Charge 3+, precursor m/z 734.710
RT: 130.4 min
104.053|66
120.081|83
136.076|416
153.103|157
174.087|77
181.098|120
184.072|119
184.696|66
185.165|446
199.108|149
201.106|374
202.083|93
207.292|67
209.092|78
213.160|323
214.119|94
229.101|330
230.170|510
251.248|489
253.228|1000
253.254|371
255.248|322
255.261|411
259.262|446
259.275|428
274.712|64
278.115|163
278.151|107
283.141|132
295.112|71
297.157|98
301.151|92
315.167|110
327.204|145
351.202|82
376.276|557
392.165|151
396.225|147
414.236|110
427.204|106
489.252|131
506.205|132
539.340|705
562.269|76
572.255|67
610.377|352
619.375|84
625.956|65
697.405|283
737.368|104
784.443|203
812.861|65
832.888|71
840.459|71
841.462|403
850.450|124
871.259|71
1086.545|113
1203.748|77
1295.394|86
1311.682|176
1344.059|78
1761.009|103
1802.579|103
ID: LVNSLPTPMYNMGSSAYK(+229.16)
Conf.: 0.99
Chemical formula: C95[13C]4H157N22[15N]O29S2
Intensity explained: 43%
Backbone bonds with an ion: 10 of 17
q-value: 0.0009
Neutral mass: 2201.108 Da
Residues whose order the peaks leave open: L1-V2, L5-Y10, N11-M12
What each peak is:
104.053|66 immonium M
120.081|83 n/a
136.076|416 immonium Y
153.103|157 n/a
174.087|77 n/a
181.098|120 n/a
184.072|119 n/a
184.696|66 n/a
185.165|446 a2
199.108|149 n/a
201.106|374 n/a
202.083|93 n/a
207.292|67 n/a
209.092|78 n/a
213.160|323 b2
214.119|94 n/a
229.101|330 n/a
230.170|510 tag ion
251.248|489 n/a
253.228|1000 n/a
253.254|371 n/a
255.248|322 n/a
255.261|411 n/a
259.262|446 n/a
259.275|428 n/a
274.712|64 n/a
278.115|163 n/a
278.151|107 n/a
283.141|132 int. VNS-H2O
295.112|71 n/a
297.157|98 int. NSL-H2O
301.151|92 int. VNS
315.167|110 int. NSL
327.204|145 b3
351.202|82 n/a
376.276|557 y1
392.165|151 int. PMY
396.225|147 b4-H2O
414.236|110 b4
427.204|106 int. PTPM
489.252|131 n/a
506.205|132 int. PMYN
539.340|705 y2
562.269|76 n/a
572.255|67 n/a
610.377|352 y3
619.375|84 n/a
625.956|65 n/a
697.405|283 y4
737.368|104 n/a
784.443|203 y5
812.861|65 n/a
832.888|71 n/a
840.459|71 n/a
841.462|403 y6
850.450|124 n/a
871.259|71 n/a
1086.545|113 y8
1203.748|77 n/a
1295.394|86 n/a
1311.682|176 n/a
1344.059|78 n/a
1761.009|103 n/a
1802.579|103 n/a

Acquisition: The sample was prepared from Mytilus galloprovincialis. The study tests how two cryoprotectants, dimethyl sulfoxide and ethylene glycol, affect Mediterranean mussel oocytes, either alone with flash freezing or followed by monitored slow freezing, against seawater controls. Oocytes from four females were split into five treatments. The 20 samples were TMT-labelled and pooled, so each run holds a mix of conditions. The sample was digested using trypsin. Instrument of acquisition: LTQ Orbitrap Elite.